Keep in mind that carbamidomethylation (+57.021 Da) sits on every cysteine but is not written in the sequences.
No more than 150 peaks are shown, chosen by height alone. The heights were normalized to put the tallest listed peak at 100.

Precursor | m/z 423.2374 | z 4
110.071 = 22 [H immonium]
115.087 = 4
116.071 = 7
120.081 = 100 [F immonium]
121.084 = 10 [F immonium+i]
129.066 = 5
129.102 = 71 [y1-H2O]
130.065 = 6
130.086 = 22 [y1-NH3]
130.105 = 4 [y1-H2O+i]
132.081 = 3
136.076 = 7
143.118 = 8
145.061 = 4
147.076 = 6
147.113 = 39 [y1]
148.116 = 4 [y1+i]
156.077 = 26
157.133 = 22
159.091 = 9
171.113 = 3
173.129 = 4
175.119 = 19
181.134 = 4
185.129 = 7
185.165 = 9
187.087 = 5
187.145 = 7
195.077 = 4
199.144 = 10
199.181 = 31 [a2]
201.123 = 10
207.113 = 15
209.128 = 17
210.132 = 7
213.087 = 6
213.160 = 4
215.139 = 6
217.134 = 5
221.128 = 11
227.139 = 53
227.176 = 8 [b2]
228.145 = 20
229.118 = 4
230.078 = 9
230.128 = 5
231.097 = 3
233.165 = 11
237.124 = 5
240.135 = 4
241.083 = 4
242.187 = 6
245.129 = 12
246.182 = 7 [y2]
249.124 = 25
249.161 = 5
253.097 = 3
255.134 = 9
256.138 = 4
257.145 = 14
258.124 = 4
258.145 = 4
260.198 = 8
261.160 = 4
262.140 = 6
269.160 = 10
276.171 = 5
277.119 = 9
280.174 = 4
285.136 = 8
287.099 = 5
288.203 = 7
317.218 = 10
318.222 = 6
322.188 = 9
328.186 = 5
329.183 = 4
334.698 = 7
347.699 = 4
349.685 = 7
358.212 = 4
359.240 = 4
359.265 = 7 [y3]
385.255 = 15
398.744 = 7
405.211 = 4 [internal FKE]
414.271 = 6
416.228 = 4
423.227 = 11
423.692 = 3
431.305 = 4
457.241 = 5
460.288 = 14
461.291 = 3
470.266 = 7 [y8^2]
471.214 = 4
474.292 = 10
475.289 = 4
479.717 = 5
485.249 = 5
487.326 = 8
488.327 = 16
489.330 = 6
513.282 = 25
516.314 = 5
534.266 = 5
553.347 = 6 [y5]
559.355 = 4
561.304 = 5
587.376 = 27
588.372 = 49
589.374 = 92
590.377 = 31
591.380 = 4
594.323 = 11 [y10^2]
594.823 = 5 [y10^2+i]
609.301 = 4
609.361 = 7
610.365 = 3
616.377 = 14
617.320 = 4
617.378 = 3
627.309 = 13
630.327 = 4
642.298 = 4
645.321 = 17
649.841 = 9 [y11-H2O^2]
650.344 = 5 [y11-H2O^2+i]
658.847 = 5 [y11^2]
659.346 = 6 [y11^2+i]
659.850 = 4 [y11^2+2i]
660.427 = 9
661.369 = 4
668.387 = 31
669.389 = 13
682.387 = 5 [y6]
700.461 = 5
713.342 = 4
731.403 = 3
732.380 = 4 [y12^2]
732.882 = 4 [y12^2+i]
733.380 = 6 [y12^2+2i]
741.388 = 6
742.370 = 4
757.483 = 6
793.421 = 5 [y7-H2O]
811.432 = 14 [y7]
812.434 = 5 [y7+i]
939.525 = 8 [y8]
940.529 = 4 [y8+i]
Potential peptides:
  LLFETFKEEGHLVK | confident, 99%
Precursor mass error: +4.0 ppm | Share of listed intensity explained: 28% | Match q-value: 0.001

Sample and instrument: Digestion: trypsin. Acquisition: HCD on Orbitrap Exploris 480.